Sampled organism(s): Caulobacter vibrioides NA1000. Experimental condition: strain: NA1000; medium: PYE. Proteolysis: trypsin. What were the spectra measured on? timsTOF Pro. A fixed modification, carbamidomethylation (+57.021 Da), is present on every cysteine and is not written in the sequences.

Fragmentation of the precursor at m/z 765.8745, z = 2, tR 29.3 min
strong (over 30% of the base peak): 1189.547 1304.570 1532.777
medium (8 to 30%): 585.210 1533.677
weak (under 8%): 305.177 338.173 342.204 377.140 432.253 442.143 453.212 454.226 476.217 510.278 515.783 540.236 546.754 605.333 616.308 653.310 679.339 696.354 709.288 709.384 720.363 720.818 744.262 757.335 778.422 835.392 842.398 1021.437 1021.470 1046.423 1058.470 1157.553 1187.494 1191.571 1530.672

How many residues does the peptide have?
The peptide is 14 residues long.

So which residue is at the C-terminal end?
R, that is, arginine.

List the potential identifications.
IIDPAGEDPVAYDR - firm

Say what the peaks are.
1189.55 (y11) | 1304.57 (y12) | 342.20 (b3) | 1021.47 (y9) | 835.39 (y7) | 720.36 (y6) | 546.75 (y10(2+)) | 696.35 (b7) | 453.21 (y3)

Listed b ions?
b3 and b7.

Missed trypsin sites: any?
No missed sites.

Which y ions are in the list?
y3, y6, y7, y9, y10, y11 and y12.